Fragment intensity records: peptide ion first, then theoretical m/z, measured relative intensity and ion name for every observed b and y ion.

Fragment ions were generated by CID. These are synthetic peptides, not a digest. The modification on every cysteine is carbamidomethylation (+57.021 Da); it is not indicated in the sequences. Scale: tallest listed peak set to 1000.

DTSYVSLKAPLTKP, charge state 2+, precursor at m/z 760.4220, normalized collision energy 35
965.494; 1000 = b(9)
702.890; 937 = b(13)(2+)
702.909; 937 = y(13)(2+)
1276.678; 876 = b(12)
954.598; 837 = y(9)
1175.631; 606 = b(11)
555.350; 522 = y(5)
626.387; 469 = y(6)
1053.667; 321 = y(10)
566.246; 302 = b(5)
1404.773; 260 = b(13)
1404.810; 260 = y(13)
653.278; 252 = b(6)
867.566; 218 = y(8)
766.362; 160 = b(7)
608.869; 155 = y(11)(2+)
467.177; 142 = b(4)
652.385; 129 = y(12)(2+)
894.457; 86 = b(8)
244.166; 71 = y(2)
527.337; 68 = y(10)(2+)
638.843; 52 = b(12)(2+)
345.213; 50 = y(3)
304.114; 41 = b(3)
1062.547; 38 = b(10)
754.482; 32 = y(7)
1216.730; 31 = y(11)
458.297; 29 = y(4)
588.319; 23 = b(11)(2+)
1303.762; 20 = y(12)
477.803; 19 = y(9)(2+)
483.251; 13 = b(9)(2+)
434.287; 9 = y(8)(2+)
217.082; 8 = b(2)

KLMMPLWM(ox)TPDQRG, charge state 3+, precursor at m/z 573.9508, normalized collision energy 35
504.267; 1000 = b(4)
360.199; 860 = y(3)
524.263; 760 = b(8)(2+)
608.793; 716 = y(10)(2+)
820.362; 694 = y(7)
714.404; 584 = b(6)
673.326; 569 = y(6)
286.643; 435 = y(5)(2+)
822.907; 367 = b(13)(2+)
560.266; 355 = y(9)(2+)
900.483; 351 = b(7)
674.313; 344 = y(11)(2+)
475.226; 239 = y(4)
503.724; 235 = y(8)(2+)
601.320; 225 = b(5)
450.745; 217 = b(7)(2+)
337.167; 185 = y(6)(2+)
373.227; 162 = b(3)
410.685; 107 = y(7)(2+)
796.375; 106 = y(13)(2+)
1047.519; 91 = b(8)
242.186; 82 = b(2)
739.833; 68 = y(12)(2+)
187.117; 61 = b(3)(2+)
1148.567; 60 = b(9)
301.164; 59 = b(5)(2+)
623.313; 48 = b(10)(2+)
232.140; 39 = y(2)
1006.441; 21 = y(8)
1119.525; 6 = y(9)
1216.578; 5 = y(10)
238.117; 2 = y(4)(2+)

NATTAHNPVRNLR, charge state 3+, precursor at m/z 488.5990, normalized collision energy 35
639.855; 1000 = y(11)(2+)
589.331; 554 = y(10)(2+)
538.807; 179 = y(9)(2+)
453.725; 117 = b(9)(2+)
377.738; 89 = y(6)(2+)
503.289; 80 = y(8)(2+)
186.087; 57 = b(2)
404.191; 56 = b(8)(2+)
434.759; 36 = y(7)(2+)
675.373; 35 = y(12)(2+)
807.374; 28 = b(8)
459.220; 25 = b(5)
388.183; 23 = b(4)
287.135; 21 = b(3)
175.119; 19 = y(1)
288.203; 14 = y(2)
596.279; 14 = b(6)
588.797; 13 = b(11)(2+)
645.339; 8 = b(12)(2+)
402.246; 6 = y(3)
329.211; 6 = y(5)(2+)
710.322; 5 = b(7)
558.347; 4 = y(4)
657.415; 3 = y(5)
754.468; 2 = y(6)
1176.587; 1 = b(11)